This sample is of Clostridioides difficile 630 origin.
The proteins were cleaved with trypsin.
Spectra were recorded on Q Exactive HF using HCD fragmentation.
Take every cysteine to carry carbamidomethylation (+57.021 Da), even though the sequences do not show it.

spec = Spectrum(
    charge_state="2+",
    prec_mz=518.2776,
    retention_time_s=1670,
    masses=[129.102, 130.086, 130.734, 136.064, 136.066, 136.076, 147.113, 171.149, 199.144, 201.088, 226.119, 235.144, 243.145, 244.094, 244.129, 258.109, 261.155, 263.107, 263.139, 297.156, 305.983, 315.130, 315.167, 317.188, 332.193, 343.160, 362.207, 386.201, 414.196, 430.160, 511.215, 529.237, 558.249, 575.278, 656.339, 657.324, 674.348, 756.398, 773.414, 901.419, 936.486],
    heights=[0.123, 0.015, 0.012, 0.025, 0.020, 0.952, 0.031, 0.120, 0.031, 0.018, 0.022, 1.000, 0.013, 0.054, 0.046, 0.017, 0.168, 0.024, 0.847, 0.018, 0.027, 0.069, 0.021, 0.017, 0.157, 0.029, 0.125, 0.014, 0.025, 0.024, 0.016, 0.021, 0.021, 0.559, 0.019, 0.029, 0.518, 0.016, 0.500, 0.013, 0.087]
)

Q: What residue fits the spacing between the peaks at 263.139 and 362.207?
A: A difference of 99.068 is observed; it matches valine (V), residue mass 99.068.

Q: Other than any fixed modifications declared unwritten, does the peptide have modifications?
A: No modification to report.

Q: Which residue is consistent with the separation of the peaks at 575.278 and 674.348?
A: Gap of 99.070 observed, consistent with residue mass 99.068 for valine (V).

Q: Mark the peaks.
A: {"147.113": "y_1 +K", "261.155": "y_2 +N", "332.193": "y_3 +A", "575.278": "y_6 +GGE", "674.348": "y_7 +V", "773.414": "y_8 +V", "936.486": "y_9 +Y", "263.139": "b_2 +VY", "362.207": "b_3 +V", "129.102": "y_1-H2O", "130.086": "y_1-NH3", "243.145": "y_2-H2O", "244.129": "y_2-NH3", "315.167": "y_3-NH3", "558.249": "y_6-NH3", "656.339": "y_7-H2O", "657.324": "y_7-NH3", "235.144": "a_2", "171.149": "VV-CO internal", "199.144": "VV internal", "201.088": "EA internal", "244.094": "GGE internal", "258.109": "GEA internal", "315.130": "EAN internal", "343.160": "VGGE internal", "136.076": "imm(Y)"}

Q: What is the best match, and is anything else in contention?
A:
* VYVVGGEANK: 0.99